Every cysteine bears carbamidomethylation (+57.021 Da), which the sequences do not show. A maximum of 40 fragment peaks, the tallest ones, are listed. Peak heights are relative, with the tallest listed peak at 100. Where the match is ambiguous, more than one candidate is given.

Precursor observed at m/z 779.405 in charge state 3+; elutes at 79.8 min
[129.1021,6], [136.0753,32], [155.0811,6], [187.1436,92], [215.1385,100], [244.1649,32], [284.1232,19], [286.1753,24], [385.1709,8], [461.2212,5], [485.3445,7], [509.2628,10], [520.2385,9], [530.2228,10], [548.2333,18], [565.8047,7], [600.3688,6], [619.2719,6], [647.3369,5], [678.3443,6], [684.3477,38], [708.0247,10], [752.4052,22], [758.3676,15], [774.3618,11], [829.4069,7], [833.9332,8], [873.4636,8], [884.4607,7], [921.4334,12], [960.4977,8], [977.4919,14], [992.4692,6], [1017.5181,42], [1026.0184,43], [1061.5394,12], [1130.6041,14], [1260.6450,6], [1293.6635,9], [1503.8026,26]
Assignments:
244.16	y2 +PK
485.34	y4 +KL
600.37	y5 +D
873.46	y8 +SAD
960.50	y9 +S
1017.52	y10 +G
509.26	y10 2+
1130.60	y11 +L
565.80	y11 2+
1293.66	y12 +Y
647.34	y12 2+
1503.80	y14 +PL
752.41	y14 2+
833.93	y15 2+ +Y
884.46	y16 2+ +T
977.49	y18 2+ +GE
1026.02	y19 2+ +P
684.35	y19 3+
1061.54	y20 2+ +A
708.02	y20 3+
215.14	b2 +TL
286.18	b3 +A
129.10	y1-H2O
187.14	a2
155.08	int. PG
284.12	int. PGE
385.17	int. PGET
548.23	int. PGETY
136.08	imm Y
Likeliest peptide: TLAPGETYPLYLGSSADDKLPK
Certainty: firm, 99%
Formula: C106H166N24O35
Calculated monoisotopic mass: 2335.1947 Da
Explained intensity: 87%
Bond coverage: 14 of 21
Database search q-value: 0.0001
Protein match: tripeptidyl-peptidase II (AXG93_2415s1050, A0A176VXA7)
Location: 995-1016
Protein's organism: Marchantia polymorpha
Measured neutral mass: 2335.193 Da

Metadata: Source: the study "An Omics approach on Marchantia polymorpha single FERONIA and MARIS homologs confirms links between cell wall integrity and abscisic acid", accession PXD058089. The sample was prepared from Marchantia polymorpha. Sample conditions: run type: fraction series; material: thallus with rhizoids; pooled conditions: Tak-1, Tak-2, Mpfer-1, Mpmri-1; extract: strong cation exchange fractionation; fraction: SCX fraction 7. The digestion used trypsin. The mass spectrometer used was Q Exactive Plus, with HCD as the fragmentation method.